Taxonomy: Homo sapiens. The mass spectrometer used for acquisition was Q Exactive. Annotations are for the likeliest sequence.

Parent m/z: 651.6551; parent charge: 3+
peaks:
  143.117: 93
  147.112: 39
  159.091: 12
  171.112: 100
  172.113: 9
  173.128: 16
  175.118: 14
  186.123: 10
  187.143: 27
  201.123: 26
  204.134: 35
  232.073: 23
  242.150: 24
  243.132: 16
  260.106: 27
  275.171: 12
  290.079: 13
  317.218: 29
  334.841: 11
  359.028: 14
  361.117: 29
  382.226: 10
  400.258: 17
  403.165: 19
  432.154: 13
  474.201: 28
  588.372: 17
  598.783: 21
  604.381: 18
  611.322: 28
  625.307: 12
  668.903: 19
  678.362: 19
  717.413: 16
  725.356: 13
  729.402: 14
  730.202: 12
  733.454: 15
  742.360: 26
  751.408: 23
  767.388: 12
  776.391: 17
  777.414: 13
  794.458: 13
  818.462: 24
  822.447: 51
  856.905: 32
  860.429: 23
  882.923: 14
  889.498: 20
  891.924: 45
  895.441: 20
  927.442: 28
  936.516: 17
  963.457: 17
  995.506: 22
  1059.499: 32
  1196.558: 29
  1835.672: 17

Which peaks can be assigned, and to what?
y1 (147.112), y2 (204.134), y3 (317.218), y5 (611.322), y6 (742.360), y9 (1059.499), y10 (1196.558), y10^2 (598.783), y13^2 (776.391), y15^2 (891.924), y16^2 (927.442), b2 (171.112), b3 (242.150), y2-18 (186.123), y4-64 (400.258), y6-64 (678.362), y9-64 (995.506), y13-18^2 (767.388), y15-18^2 (882.923), y16-64^2 (895.441), a2 (143.117), AC(cam) internal (232.073), EL internal (243.132), C(cam)E internal (290.079), AC(cam)E internal (361.117), C(cam)EL internal (403.165), AAC(cam)E internal (432.154), AC(cam)EL internal (474.201), b2+i (172.113)

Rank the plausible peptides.
- VAAC(cam)ELLHSMVMFM(ox)LGK (0.90)
- VAAC(cam)ELLHSMVM(ox)FMLGK (0.05)
The peaks do not settle the modification site.